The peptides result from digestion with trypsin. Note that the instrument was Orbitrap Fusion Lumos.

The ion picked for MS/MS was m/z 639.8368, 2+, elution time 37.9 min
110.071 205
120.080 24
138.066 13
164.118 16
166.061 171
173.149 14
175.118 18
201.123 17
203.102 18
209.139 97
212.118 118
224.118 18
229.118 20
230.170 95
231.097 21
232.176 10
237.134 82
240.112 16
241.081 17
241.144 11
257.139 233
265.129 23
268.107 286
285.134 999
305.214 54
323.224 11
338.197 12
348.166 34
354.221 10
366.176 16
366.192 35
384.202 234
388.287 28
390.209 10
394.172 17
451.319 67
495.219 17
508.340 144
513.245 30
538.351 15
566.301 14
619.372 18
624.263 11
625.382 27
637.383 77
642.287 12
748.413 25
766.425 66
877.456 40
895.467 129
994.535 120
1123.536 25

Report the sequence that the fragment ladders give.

Taking the precursor at m/z 639.8368 with its charge of 2+, we get a neutral mass of 1277.659 Da.

y series, read from the C-terminus, starting from water plus a proton (19.018):
y1 451.319: +432.301 = K(+304.21)
y2 508.340: +57.021 = G
y3 637.383: +129.043 = E
y4 766.425: +129.042 = E
y5 895.467: +129.042 = E
y6 994.535: +99.068 = V
From the final y ion to the whole peptide (MH+): 284.13 = a mass that would fit F + H

Take a proton (1.007) as the start and read the b series from the N-terminus:
b2 285.134: +284.127 = a mass that would fit F + H
b3 384.202: +99.068 = V
b4 513.245: +129.043 = E
b5 642.287: +129.042 = E
Beyond the last b ion, up to the whole peptide (MH+, less water): 618.37 = a mass that would fit K(+304.21) + W

Reading, N- to C-terminus: [284.127 Da]VEEEGK[TMTpro] (unresolved stretches are given as masses).

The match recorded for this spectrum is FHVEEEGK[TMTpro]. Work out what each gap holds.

284.127 Da is FH, whose residues add up to 284.127.
Calculated mass 1277.658 Da; observed 1277.659 Da.

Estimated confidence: almost certain, 99%
Peak identities:
ion	m/z
immonium H	110.071
immonium F	120.080
int(VE-CO)	201.123
int(HV-CO)	209.139
int(VE)	229.118
int(HV)	237.134
a(2)	257.139
b(2)	285.134
cleaved tag	305.214
int(HVE-H2O)	348.166
int(HVE)	366.176
b(3)-H2O	366.192
b(3)	384.202
y(1)	451.319
int(HVEE)	495.219
y(2)	508.340
b(4)	513.245
y(7)++	566.301
y(3)-H2O	619.372
y(3)	637.383
b(5)	642.287
y(4)-H2O	748.413
y(4)	766.425
y(5)-H2O	877.456
y(5)	895.467
y(6)	994.535